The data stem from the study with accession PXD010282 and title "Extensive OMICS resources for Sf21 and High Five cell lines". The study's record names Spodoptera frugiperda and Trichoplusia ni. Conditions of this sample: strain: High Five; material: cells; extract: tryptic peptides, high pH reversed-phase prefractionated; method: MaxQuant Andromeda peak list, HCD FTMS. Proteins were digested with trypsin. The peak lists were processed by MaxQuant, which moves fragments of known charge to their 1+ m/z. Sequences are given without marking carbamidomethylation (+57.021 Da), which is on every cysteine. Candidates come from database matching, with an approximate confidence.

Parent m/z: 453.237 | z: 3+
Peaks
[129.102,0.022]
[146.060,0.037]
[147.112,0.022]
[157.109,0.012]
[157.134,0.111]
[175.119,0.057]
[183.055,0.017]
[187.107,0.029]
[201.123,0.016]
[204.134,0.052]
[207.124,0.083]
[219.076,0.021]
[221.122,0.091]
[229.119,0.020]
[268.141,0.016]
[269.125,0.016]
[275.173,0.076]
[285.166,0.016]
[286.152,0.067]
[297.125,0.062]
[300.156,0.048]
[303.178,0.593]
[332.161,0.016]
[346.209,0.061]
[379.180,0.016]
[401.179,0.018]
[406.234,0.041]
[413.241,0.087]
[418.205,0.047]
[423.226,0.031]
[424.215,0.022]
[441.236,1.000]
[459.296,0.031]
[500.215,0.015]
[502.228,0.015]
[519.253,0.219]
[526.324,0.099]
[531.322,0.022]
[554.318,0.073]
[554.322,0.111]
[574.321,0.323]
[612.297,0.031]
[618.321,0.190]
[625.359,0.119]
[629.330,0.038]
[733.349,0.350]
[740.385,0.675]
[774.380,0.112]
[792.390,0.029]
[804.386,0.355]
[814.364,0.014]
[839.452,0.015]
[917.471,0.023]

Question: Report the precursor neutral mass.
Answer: First m/z − 1.00728, then × 3: 1356.689 Da.

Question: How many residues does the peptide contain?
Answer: The peptide has 11 residues.

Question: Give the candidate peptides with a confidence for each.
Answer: RFHIADVTDQR
How sure: 99%

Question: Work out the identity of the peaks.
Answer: y1 175.119, y2 303.178, y3 418.205, y4 519.253, y5 618.321, y6 733.349, y7 804.386, y8 917.471, b3 441.236, b3 2+ 221.122, b4 554.322, b5 625.359, b6 740.385, b7 839.452, y1-H2O 157.109, y2-H2O 285.166, y2-NH3 286.152, y3-NH3 401.179, y4-NH3 502.228, b3-H2O 423.226, a3 413.241, a4 526.324, int(VT) 201.123, int(IAD) 300.156

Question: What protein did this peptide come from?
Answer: Sortilin-related receptor (LOC113495973, A0A7E5VR08, Trichoplusia ni), residues 508 to 518.